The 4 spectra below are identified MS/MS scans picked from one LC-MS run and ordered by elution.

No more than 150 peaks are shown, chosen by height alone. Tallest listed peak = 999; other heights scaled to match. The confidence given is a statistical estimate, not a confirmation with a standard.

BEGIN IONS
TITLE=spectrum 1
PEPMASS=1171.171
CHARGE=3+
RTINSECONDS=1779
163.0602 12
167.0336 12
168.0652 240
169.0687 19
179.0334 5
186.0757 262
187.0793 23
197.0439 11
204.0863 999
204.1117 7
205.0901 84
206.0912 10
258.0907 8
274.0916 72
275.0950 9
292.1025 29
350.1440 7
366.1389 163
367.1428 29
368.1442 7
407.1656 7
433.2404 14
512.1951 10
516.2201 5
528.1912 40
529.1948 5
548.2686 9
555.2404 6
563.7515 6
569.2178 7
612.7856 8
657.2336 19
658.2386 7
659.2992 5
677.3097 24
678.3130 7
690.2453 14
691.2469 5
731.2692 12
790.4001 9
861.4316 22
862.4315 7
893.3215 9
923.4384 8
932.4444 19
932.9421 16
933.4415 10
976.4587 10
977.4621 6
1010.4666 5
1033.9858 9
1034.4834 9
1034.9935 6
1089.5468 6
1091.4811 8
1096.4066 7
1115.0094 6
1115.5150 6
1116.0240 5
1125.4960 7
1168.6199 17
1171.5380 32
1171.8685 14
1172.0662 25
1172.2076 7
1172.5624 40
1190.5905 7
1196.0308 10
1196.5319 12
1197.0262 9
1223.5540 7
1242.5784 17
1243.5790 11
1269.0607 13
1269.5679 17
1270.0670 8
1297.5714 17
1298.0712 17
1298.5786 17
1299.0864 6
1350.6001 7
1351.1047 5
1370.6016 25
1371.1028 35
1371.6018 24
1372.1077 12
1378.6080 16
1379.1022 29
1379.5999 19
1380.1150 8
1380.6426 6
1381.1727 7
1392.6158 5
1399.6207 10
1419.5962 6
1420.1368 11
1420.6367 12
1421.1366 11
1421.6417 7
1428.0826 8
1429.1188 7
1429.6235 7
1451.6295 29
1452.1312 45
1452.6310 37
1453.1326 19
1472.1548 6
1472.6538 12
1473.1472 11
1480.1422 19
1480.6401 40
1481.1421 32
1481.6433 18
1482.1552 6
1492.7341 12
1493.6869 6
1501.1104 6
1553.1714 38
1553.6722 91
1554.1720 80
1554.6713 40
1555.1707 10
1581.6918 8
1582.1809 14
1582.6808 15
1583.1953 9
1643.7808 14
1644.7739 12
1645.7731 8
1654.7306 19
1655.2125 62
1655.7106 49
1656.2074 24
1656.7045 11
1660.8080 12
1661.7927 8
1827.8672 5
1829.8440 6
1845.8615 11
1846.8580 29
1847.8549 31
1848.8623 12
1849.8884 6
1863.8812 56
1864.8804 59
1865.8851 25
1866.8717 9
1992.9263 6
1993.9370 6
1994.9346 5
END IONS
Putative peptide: QLNDTLDAIEDGTQK carrying about 1851 Da of N-glycan of unsettled composition 90%
Peaks accounted for: HexNAc-2H2O (168.0652), HexNAc-2H2O isotope (169.0687), HexNAc-H2O (186.0757), HexNAc-H2O isotope (187.0793), HexNAc (204.0863), HexNAc isotope (205.0901), HexNAc 2nd isotope (206.0912), HexHexNAc (366.1389), HexHexNAc isotope (367.1428), HexHexNAc 2nd isotope (368.1442), y4+ (433.2404), Hex2HexNAc (528.1912), Hex2HexNAc isotope (529.1948), y6+ (677.3097), y6+ isotope (678.3130), y8+ (861.4316), y8+ isotope (862.4315), Y1++ (932.4444), Y1++ isotope (932.9421), Y1++ 2nd isotope (933.4415), y9+ (976.4587), y9+ isotope (977.4621), Y4++ (1196.0308), Y4++ isotope (1196.5319), Y4++ 2nd isotope (1197.0262), Y0+ (1660.8080), Y1+ (1863.8812), Y1+ isotope (1864.8804), Y1+ 2nd isotope (1865.8851)

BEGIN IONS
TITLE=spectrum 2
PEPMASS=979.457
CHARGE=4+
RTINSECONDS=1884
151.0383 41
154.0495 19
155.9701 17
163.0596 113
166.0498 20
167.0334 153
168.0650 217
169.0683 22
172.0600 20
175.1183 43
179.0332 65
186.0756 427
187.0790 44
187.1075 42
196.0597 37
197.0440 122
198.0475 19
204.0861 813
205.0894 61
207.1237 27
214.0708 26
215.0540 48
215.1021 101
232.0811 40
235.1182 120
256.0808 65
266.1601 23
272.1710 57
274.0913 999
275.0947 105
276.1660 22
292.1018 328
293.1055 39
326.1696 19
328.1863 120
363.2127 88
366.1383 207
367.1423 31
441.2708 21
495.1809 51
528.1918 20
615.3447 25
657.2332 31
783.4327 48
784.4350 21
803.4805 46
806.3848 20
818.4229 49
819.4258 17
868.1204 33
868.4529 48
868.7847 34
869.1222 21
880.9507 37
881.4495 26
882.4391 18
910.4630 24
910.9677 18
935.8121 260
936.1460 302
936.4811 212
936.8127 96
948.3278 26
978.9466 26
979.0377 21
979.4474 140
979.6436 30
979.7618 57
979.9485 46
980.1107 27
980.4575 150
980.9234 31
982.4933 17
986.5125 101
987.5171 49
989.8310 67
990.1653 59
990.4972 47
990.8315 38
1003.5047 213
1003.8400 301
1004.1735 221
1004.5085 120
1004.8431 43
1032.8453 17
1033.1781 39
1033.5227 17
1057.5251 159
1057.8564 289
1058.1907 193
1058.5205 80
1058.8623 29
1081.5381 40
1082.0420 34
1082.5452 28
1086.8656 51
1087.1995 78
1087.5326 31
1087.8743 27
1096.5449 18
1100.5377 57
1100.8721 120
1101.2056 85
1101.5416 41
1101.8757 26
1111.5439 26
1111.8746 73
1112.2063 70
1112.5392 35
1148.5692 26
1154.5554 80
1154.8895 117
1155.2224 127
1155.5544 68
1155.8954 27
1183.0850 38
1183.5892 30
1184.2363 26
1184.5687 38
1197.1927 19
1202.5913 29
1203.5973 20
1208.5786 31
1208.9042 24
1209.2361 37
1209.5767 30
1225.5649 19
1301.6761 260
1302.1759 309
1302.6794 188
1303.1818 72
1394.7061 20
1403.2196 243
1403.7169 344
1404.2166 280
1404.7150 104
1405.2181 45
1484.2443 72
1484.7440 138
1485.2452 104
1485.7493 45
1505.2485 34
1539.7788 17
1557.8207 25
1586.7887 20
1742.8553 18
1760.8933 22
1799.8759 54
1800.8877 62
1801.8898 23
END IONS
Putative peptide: DVLLPHKPYPEVSQSEPAPLETR plus O-linked sugar of composition HexNAc2Hex2NeuAc2 (+1312.455 Da), site not determined 90%
Peaks accounted for: HexNAc-2H2O (168.0650), HexNAc-2H2O isotope (169.0683), y1+ (175.1183), HexNAc-H2O (186.0756), HexNAc-H2O isotope (187.0790), a2+ (187.1075), HexNAc (204.0861), HexNAc isotope (205.0894), int PH-CO (207.1237), b2+ (215.1021), int PH (235.1182), int HK (266.1601), NeuAc-H2O (274.0913), NeuAc-H2O isotope (275.0947), y2+ (276.1660), NeuAc (292.1018), NeuAc isotope (293.1055), int PEV (326.1696), b3+ (328.1863), int PHK (363.2127), HexHexNAc (366.1383), HexHexNAc isotope (367.1423), b4+ (441.2708), Hex2HexNAc (528.1918), y5+ (615.3447), HexHexNAcNeuAc (657.2332), y7+ (783.4327), y7+ isotope (784.4350), b7+ (803.4805), Y0+++ (868.1204), Y0+++ isotope (868.4529), Y0+++ 2nd isotope (868.7847), Y0+++ 3rd isotope (869.1222), b16++ (910.4630), b16++ isotope (910.9677), Y1+++ (935.8121), Y1+++ isotope (936.1460), Y1+++ 2nd isotope (936.4811), Y1+++ 3rd isotope (936.8127), y9-NH3+ (982.4933), y19++ (1081.5381), y19++ isotope (1082.0420), y19++ 2nd isotope (1082.5452), Y0++ (1301.6761), Y0++ isotope (1302.1759), Y0++ 2nd isotope (1302.6794), Y0++ 3rd isotope (1303.1818), Y1++ (1403.2196), Y1++ isotope (1403.7169), Y1++ 2nd isotope (1404.2166), Y1++ 3rd isotope (1404.7150), y14+ (1539.7788), y16+ (1799.8759), y16+ isotope (1800.8877), y16+ 2nd isotope (1801.8898)

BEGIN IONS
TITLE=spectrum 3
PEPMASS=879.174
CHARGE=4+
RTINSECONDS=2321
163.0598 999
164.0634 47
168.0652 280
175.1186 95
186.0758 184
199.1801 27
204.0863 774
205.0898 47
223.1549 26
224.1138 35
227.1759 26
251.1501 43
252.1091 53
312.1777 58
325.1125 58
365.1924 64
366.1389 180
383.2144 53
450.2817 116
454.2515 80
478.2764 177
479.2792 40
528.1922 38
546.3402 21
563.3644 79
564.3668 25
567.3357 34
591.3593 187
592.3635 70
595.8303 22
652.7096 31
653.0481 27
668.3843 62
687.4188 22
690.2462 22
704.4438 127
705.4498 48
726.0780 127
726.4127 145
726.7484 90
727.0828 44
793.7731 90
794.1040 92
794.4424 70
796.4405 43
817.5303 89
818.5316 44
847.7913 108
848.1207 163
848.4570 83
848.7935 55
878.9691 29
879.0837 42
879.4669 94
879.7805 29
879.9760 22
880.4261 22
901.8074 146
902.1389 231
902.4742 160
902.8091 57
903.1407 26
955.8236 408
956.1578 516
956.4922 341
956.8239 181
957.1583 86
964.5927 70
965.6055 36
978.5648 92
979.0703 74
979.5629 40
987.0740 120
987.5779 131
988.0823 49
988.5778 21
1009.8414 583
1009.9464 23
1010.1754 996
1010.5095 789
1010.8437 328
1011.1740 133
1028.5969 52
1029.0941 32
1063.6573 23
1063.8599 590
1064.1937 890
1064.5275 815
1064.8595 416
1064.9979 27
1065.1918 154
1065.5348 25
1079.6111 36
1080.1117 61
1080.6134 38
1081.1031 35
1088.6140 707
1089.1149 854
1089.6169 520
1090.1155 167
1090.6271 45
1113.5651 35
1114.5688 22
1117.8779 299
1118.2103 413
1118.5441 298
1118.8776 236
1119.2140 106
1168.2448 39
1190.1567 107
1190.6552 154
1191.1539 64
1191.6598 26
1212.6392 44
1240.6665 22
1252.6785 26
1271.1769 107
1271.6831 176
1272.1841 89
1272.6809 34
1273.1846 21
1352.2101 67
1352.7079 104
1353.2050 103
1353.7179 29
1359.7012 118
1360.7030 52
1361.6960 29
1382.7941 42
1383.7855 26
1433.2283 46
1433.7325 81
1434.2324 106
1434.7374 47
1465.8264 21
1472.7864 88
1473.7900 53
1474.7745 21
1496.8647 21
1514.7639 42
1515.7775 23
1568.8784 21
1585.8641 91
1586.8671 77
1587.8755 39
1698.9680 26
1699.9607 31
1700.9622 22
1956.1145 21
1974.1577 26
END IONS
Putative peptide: ILNHLLLFVN[Glycan:HexNAc2Hex7]QTLAAHR 90%
Peaks accounted for: HexNAc-2H2O (168.0652), y1+ (175.1186), HexNAc-H2O (186.0758), a2+ (199.1801), HexNAc (204.0863), HexNAc isotope (205.0898), int HL-CO (223.1549), int NH-CO (224.1138), b2+ (227.1759), int HL (251.1501), int NH (252.1091), y2+ (312.1777), int LNH (365.1924), HexHexNAc (366.1389), y3+ (383.2144), a4+ (450.2817), y4+ (454.2515), b4+ (478.2764), b4+ isotope (479.2792), Hex2HexNAc (528.1922), a5+ (563.3644), a5+ isotope (564.3668), y5+ (567.3357), b5+ (591.3593), b5+ isotope (592.3635), y6+ (668.3843), b6-NH3+ (687.4188), b6+ (704.4438), b6+ isotope (705.4498), Y1+++ (726.0780), Y1+++ isotope (726.4127), Y1+++ 2nd isotope (726.7484), Y1+++ 3rd isotope (727.0828), Y2+++ (793.7731), Y2+++ isotope (794.1040), Y2+++ 2nd isotope (794.4424), y7+ (796.4405), b7+ (817.5303), b7+ isotope (818.5316), Y3+++ (847.7913), Y3+++ isotope (848.1207), Y3+++ 2nd isotope (848.4570), Y3+++ 3rd isotope (848.7935), Y4+++ (901.8074), Y4+++ isotope (902.1389), Y4+++ 2nd isotope (902.4742), Y4+++ 3rd isotope (902.8091), Y5+++ (955.8236), Y5+++ isotope (956.1578), Y5+++ 2nd isotope (956.4922), Y5+++ 3rd isotope (956.8239), b8+ (964.5927), Y0++ (987.0740), Y0++ isotope (987.5779), Y0++ 2nd isotope (988.0823), Y0++ 3rd isotope (988.5778), b9+ (1063.6573), Y1++ (1088.6140), Y1++ isotope (1089.1149), Y1++ 2nd isotope (1089.6169), Y1++ 3rd isotope (1090.1155), Y2++ (1190.1567), Y2++ isotope (1190.6552), Y2++ 2nd isotope (1191.1539), Y2++ 3rd isotope (1191.6598), y11-NH3+ (1252.6785), Y3++ (1271.1769), Y3++ isotope (1271.6831), Y3++ 2nd isotope (1272.1841), Y3++ 3rd isotope (1272.6809), Y4++ (1352.2101), Y4++ isotope (1352.7079), Y4++ 2nd isotope (1353.2050), Y4++ 3rd isotope (1353.7179), y12+ (1382.7941), y12+ isotope (1383.7855), Y5++ (1433.2283), Y5++ isotope (1433.7325), Y5++ 2nd isotope (1434.2324), Y5++ 3rd isotope (1434.7374)

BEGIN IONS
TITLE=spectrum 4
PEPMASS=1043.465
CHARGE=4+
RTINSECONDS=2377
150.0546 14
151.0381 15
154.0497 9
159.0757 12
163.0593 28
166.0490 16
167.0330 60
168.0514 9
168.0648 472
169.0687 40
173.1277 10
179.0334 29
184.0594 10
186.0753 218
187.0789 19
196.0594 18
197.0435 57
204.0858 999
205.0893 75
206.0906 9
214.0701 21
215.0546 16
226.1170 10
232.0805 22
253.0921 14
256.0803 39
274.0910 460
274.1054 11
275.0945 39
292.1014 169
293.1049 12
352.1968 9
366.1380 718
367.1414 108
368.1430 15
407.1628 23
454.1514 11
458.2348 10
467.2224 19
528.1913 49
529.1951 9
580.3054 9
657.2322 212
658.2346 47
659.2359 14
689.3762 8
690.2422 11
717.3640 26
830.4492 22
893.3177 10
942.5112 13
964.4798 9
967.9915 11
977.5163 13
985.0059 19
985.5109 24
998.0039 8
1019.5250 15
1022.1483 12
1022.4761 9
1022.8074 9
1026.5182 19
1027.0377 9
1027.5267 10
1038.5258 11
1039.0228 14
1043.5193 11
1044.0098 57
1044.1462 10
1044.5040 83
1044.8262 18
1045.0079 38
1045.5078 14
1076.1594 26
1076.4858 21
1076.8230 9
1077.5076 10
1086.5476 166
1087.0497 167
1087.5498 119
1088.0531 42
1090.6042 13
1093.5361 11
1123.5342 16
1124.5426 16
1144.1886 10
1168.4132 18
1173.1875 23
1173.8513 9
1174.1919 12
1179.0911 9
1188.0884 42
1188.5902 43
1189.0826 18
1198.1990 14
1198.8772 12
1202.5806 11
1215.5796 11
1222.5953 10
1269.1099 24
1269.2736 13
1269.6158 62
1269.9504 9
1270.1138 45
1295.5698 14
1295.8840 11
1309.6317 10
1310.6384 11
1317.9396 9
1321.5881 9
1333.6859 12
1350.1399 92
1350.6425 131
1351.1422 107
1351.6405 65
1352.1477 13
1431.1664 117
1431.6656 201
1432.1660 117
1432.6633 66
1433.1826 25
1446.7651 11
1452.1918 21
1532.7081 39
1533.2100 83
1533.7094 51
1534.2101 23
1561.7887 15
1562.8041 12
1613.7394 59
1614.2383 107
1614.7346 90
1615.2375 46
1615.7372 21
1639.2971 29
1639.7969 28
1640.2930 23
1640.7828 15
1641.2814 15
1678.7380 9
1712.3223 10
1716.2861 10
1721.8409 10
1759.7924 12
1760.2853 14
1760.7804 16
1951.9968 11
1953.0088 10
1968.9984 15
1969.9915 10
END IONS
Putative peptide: TIHDLHLFIENIDFNK carrying about 2200 Da of N-glycan of unsettled composition, taking the precursor as the M+2 isotope peak 90%
Peaks accounted for: HexNAc-2H2O (168.0648), HexNAc-2H2O isotope (169.0687), HexNAc-H2O (186.0753), HexNAc-H2O isotope (187.0789), HexNAc (204.0858), HexNAc isotope (205.0893), HexNAc 2nd isotope (206.0906), int HD (253.0921), HexHexNAc (366.1380), HexHexNAc isotope (367.1414), HexHexNAc 2nd isotope (368.1430), b4+ (467.2224), Hex2HexNAc (528.1913), Hex2HexNAc isotope (529.1951), b6+ (717.3640), b7+ (830.4492), b8+ (977.5163), Y0++ (985.0059), Y0++ isotope (985.5109), Y1++ (1086.5476), Y1++ isotope (1087.0497), Y1++ 2nd isotope (1087.5498), Y1++ 3rd isotope (1088.0531), b9+ (1090.6042), Y2++ (1188.0884), Y2++ isotope (1188.5902), Y2++ 2nd isotope (1189.0826), Y3++ (1269.1099), Y3++ isotope (1269.6158), Y3++ 2nd isotope (1270.1138), b11+ (1333.6859), Y4++ (1350.1399), Y4++ isotope (1350.6425), Y4++ 2nd isotope (1351.1422), Y4++ 3rd isotope (1351.6405), Y5++ (1431.1664), Y5++ isotope (1431.6656), Y5++ 2nd isotope (1432.1660), Y5++ 3rd isotope (1432.6633), b12+ (1446.7651), b13+ (1561.7887), b13+ isotope (1562.8041), Y0+ (1968.9984), Y0+ isotope (1969.9915)

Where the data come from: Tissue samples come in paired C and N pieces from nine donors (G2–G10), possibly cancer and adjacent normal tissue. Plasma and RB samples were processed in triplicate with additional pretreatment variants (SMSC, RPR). Digestion: trypsin. Peptide fragmentation: HCD.